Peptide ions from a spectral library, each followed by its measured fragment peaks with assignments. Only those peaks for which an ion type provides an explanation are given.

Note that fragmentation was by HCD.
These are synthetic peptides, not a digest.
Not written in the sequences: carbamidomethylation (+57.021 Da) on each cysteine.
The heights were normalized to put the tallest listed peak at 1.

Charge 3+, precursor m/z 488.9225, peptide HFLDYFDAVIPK
110.071; 0.124 = imm(H) / 120.081; 1.000 = imm(F) / 129.102; 0.075 = y1-H2O / 130.086; 0.025 = y1-NH3 / 136.076; 0.208 = imm(Y) / 147.113; 0.079 = y1 / 226.155; 0.067 = y2-H2O / 244.165; 0.515 = y2 /
257.139; 0.098 = a2 / 285.134; 0.191 = b2 / 334.142; 0.024 = int. FDA / 357.250; 0.068 = y3 / 380.208; 0.079 = b3-H2O / 398.218; 0.038 = b3 / 456.318; 0.021 = y4 / 495.233; 0.017 = b4-H2O /
513.245; 0.253 = b4 / 527.358; 0.034 = y5 / 642.383; 0.066 = y6 / 648.313; 0.094 = a5 / 676.310; 0.134 = b5 / 938.406; 0.021 = b7
Confidence: confident, 99%

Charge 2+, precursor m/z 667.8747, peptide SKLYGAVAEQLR
136.076; 0.051 = imm(Y) / 171.113; 0.032 = int. AV / 175.119; 0.071 = y1 / 198.124; 0.079 = b2-H2O / 199.108; 0.034 = b2-NH3 / 216.134; 0.499 = b2 / 242.186; 0.036 = int. KL / 249.159; 0.059 = int. LY-CO /
277.154; 0.026 = int. LY / 288.203; 0.014 = y2 / 292.129; 0.020 = int. YGA / 301.224; 0.026 = a3 / 311.207; 0.301 = b3-H2O / 329.145; 0.013 = int. AEQ / 329.218; 0.327 = b3 / 334.176; 0.040 = int. LYG /
399.238; 0.015 = y3-NH3 / 416.261; 0.088 = y3 / 462.269; 0.015 = int. KLYG / 464.285; 0.053 = a4 / 492.281; 0.104 = b4 / 545.304; 0.065 = y4 / 549.303; 0.025 = b5 / 599.318; 0.016 = y5-NH3 /
616.341; 0.237 = y5 / 620.339; 0.033 = b6 / 624.357; 0.057 = y11++ / 658.873; 0.027 = prec-H2O++ / 715.409; 0.215 = y6 / 786.446; 0.168 = y7 / 826.446; 0.020 = y8-NH3 / 843.468; 0.869 = y8 /
989.497; 0.023 = y9-NH3 / 1006.531; 1.000 = y9 / 1119.615; 0.639 = y10
Confidence: confident, 99%